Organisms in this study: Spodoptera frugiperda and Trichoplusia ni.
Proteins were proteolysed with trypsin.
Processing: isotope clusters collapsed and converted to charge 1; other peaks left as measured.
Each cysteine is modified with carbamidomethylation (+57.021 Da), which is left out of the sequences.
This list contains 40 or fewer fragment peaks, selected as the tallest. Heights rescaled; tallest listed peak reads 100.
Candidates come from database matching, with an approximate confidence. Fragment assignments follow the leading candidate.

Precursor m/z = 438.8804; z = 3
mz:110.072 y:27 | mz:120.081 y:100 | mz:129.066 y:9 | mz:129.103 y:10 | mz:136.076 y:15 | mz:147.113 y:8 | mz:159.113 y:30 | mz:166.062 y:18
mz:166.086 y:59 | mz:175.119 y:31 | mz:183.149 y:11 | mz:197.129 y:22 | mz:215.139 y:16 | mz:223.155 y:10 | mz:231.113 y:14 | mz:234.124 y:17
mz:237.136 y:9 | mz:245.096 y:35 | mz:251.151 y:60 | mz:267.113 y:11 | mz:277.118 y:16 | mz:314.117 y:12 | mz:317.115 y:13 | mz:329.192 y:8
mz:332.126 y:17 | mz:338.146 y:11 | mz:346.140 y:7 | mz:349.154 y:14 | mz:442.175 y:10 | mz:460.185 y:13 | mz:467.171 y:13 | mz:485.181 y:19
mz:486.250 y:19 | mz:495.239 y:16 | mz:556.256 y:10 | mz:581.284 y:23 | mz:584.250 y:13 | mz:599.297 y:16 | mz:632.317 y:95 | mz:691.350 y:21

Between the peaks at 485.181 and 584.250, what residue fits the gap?
The interval measures 99.069 and matches valine (V), residue mass 99.068.

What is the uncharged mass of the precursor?
1313.619 Da, where the mass equals 3 times (m/z − 1.00728).

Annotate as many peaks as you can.
| m/z | ion |
|---|---|
| 110.072 | imm. H |
| 175.119 | y1 |
| 338.146 | b3 |
| 467.171 | b4-H2O |
| 485.181 | b4 |
| 556.256 | a5 |
| 584.250 | b5 |
| 632.317 | y5 |

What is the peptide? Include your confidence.
- EHAM(ox)VVPLCSR	confident

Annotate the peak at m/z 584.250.
m/z 584.250 represents b5, namely the first 5 residues (EHAMV), charge 1+.

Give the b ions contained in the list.
b3, b4 and b5.

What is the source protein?
Valine--tRNA ligase (LOC118269317, A0A9R0DXX1, Spodoptera frugiperda), residues 465 to 475 (other genes whose proteins hold it: 1).

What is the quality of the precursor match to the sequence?
The theoretical m/z is 438.8813, which gives an error of -2.0 ppm.